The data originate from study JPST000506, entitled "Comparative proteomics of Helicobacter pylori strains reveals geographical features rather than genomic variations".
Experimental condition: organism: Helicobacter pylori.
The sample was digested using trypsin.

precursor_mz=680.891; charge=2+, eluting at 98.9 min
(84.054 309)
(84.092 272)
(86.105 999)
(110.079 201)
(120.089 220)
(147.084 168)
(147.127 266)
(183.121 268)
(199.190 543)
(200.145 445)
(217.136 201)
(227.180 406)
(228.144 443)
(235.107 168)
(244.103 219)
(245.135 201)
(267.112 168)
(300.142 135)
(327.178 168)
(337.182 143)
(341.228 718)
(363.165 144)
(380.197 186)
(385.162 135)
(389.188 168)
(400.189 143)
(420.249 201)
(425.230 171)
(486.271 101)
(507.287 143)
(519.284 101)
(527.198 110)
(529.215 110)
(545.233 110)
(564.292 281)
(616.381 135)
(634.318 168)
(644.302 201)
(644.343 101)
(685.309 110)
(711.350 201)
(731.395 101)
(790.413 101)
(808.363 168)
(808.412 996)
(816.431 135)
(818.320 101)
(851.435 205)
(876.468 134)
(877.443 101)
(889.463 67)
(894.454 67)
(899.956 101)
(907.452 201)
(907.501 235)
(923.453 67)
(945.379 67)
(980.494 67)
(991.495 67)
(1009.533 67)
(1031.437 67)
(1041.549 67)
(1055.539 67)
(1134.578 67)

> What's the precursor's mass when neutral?
Take the m/z, subtract 1.00728, multiply what remains by 2, and you get 1359.767 Da.

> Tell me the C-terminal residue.
K = lysine.

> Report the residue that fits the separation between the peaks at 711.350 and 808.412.
The spacing of 97.062 matches proline (P), whose residue mass is 97.053.

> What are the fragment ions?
{"y4": 420.249, "y5": 507.287, "y6": 564.292, "y7": 711.350, "y8": 808.412, "y9": 907.501, "y11": 1134.578, "b2": 227.180, "b3": 341.228, "y8-H2O": 790.413, "y9-H2O": 889.463, "a2": 199.190, "internal PFGS": 389.188}

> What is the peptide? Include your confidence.
IINIVPFGSSSVK [0.99]